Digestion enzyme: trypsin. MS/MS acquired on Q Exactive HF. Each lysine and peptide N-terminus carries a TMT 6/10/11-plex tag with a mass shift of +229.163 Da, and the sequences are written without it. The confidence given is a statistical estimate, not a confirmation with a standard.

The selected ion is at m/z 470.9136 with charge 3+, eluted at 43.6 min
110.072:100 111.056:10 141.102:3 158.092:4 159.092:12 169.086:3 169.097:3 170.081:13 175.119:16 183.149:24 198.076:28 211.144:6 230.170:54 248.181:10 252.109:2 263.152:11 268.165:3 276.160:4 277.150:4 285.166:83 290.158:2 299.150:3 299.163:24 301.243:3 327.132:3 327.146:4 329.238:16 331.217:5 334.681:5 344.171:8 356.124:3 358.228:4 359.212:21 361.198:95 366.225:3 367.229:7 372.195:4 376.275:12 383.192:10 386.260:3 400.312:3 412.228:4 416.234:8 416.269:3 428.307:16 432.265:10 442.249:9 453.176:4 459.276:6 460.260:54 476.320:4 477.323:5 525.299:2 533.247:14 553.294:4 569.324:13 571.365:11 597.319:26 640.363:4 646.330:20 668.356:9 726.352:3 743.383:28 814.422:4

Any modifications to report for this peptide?
No, nothing to report.

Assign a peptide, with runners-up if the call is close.
ETHAPLGDWR
Est. probability: 0.99

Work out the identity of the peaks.
110.07 imm. H, 141.10 internal AP-CO, 158.09 y1-NH3, 159.09 imm. W, 169.10 internal AP, 175.12 y1, 183.15 internal PL-CO, 211.14 internal PL, 230.17 whole tag, 268.17 internal PLG, 290.16 b3-H2O²⁺, 299.16 b3²⁺, 331.22 a1, 334.68 b4²⁺, 344.17 y2-NH3, 359.21 b1, 361.20 y2, 372.20 y6²⁺, 383.19 internal PLGD, 432.27 a2, 442.25 b2-H2O, 460.26 b2, 533.25 y4, 569.32 a3, 597.32 b3, 640.36 a4, 646.33 y5, 668.36 b4, 726.35 y6-NH3, 743.38 y6, 814.42 y7

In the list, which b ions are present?
b1, b2, b3 and b4.

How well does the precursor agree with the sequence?
The calculated value is m/z 470.9158, and the resulting error is -4.6 ppm.

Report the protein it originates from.
Multifunctional fusion protein (ALDH4A1, A0A9L0TI01), residues 571 to 580 (other genes whose proteins hold it: 1).

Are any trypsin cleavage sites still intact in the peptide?
Missed sites: 0.